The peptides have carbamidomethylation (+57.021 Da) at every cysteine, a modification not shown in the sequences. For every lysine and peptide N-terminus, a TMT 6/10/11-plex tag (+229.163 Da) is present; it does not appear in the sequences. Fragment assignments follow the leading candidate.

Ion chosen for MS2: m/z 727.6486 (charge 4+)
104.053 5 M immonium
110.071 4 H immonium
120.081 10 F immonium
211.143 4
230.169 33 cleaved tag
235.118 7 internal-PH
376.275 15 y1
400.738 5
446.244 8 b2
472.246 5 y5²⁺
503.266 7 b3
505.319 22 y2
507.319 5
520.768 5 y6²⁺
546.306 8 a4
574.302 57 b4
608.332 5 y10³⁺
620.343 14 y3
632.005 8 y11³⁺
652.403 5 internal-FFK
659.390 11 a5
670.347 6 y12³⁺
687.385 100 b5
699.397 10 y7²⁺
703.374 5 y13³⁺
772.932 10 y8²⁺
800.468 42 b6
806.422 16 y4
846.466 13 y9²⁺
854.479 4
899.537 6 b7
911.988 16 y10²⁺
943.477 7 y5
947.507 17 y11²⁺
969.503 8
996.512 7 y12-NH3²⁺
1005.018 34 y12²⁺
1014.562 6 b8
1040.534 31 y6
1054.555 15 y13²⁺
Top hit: TDGALIVN[Deamidated]AMFFKPHWDEK
Confidence: 0.99
Error: +1.5 ppm; Cleavages seen: 17 of 18; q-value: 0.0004; Protein: Serpin H1 (SERPINH1, P13731); Residues: 182-200; Neutral mass: 2906.565 Da; Residues the ladder does not order: T1-D2

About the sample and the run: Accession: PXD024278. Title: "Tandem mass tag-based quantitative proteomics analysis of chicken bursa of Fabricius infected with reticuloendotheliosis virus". Organism of origin: Gallus gallus. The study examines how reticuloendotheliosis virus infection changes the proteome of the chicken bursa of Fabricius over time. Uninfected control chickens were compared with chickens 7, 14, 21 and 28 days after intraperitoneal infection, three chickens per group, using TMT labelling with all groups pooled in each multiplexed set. The sample: strain: specific-pathogen-free chicken; material: bursa of Fabricius; fraction: 5. Digestion protease: trypsin. Precursors were fragmented using HCD; instrument: Q Exactive Plus.